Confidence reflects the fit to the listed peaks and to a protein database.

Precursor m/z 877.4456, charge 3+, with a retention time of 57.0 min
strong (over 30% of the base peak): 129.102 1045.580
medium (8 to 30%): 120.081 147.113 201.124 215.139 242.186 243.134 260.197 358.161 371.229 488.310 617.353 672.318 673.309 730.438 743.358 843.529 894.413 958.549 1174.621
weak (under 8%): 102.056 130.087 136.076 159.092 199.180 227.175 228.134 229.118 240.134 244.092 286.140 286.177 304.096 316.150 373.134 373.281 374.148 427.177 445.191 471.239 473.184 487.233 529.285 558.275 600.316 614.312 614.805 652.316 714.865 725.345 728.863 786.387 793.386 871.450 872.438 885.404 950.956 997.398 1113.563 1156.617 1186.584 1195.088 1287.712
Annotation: 147.11 (y(1)) | 260.20 (y(2)) | 373.28 (y(3)) | 488.31 (y(4)) | 617.35 (y(5)) | 730.44 (y(6)) | 843.53 (y(7)) | 958.55 (y(8)) | 1045.58 (y(9)) | 1174.62 (y(10)) | 1287.71 (y(11)) | 1195.09 (y(20)²⁺) | 242.19 (b(2)) | 371.23 (b(3)) | 614.31 (b(5)) | 743.36 (b(6)) | 871.45 (b(7)) | 614.81 (b(10)²⁺) | 672.32 (b(11)²⁺) | 728.86 (b(12)²⁺) | 793.39 (b(13)²⁺) | 894.41 (b(15)²⁺) | 950.96 (b(16)²⁺) | 129.10 (y(1)-H2O) | 130.09 (y(1)-NH3) | 600.32 (y(5)-NH3) | 1156.62 (y(10)-H2O) | 725.35 (b(6)-H2O) | 885.40 (b(15)-H2O²⁺) | 199.18 (int LL-CO) | 201.12 (int DL-CO) | 215.14 (int LE-CO) | 227.18 (int LL) | 229.12 (int DL) | 243.13 (int LE) | 244.09 (int EN) | 316.15 (int SDL) | 358.16 (int LED) | 373.13 (int ENE) | 445.19 (int DLES) | 102.06 (imm E)
What it could be:
#1 LKENEEKLEDDLESDLLEDIIK 99%
Mods: none | Theoretical neutral mass: 2629.3222 Da | Intensity explained: 79% | Cleavages seen: 17 of 21 | Protein: N-terminal acetyltransferase A complex catalytic subunit ARD1 (ARD1, P07347) | Residues: 209-230 | Taxon: Saccharomyces cerevisiae | Stretches of unproven order: L1-K2, N4-E5, L8-D10

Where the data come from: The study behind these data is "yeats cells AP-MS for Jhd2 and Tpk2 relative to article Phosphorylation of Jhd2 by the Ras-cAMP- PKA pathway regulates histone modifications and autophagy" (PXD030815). Sample: Saccharomyces cerevisiae. Conditions of this sample: material: affinity-purified protein complexes from cell lysate; medium: YPD rich medium; time: grown to OD600 1.0; extract: anti-FLAG or IgG bead affinity purification, on-bead trypsin digest. The digesting enzyme was trypsin. Instrument used: Q Exactive HF. Fragmentation used: HCD.